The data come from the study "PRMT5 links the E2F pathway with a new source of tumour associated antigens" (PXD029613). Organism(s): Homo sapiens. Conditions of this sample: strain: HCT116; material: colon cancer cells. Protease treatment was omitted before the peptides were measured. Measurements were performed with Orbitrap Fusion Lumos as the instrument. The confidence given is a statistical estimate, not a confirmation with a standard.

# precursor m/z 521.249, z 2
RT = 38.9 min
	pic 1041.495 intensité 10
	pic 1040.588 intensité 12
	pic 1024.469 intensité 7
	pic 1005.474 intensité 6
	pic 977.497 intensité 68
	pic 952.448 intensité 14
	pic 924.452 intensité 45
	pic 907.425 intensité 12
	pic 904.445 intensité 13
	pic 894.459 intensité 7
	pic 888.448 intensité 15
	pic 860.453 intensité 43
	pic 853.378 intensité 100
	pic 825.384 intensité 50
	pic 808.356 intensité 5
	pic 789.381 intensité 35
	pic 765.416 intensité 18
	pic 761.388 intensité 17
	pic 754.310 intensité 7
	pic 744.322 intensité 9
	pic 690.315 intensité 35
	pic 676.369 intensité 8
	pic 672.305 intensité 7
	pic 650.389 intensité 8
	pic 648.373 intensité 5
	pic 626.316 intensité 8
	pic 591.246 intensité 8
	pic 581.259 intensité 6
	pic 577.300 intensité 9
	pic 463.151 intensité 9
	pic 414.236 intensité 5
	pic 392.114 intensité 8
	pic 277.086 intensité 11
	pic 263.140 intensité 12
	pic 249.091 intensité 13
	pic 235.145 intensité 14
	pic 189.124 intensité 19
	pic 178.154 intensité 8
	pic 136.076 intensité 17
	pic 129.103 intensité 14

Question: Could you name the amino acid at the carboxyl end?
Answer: Alanine, written A.

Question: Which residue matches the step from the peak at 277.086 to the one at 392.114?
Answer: Delta = 115.028; match: aspartate (D) (residue mass 115.027).

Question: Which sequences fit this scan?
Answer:
1) M(ox)EDAKVYVA (confidence 0.99)

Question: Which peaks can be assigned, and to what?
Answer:
ion	m/z
Imm-Y	136.076
y2	189.124
a2	249.091
b2	277.086
b3	392.114
int DAKV	414.236
b4	463.151
b5	591.246
b6-64	626.316
y6	650.389
b6-18	672.305
b6	690.315
y7	765.416
b7-64	789.381
a7	825.384
b7	853.378
b8-64	888.448
y8	894.459
a8	924.452
b8	952.448
precursor	1041.495

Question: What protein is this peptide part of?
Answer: Thioredoxin domain-containing protein 5 (TXNDC5, Q8NBS9), residues 109 to 117.

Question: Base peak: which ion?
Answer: mz=853.378; ion=b7; description=the first 7 residues (MEDAKVY), charge 1+

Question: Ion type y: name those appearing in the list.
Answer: y2, y6, y7 and y8.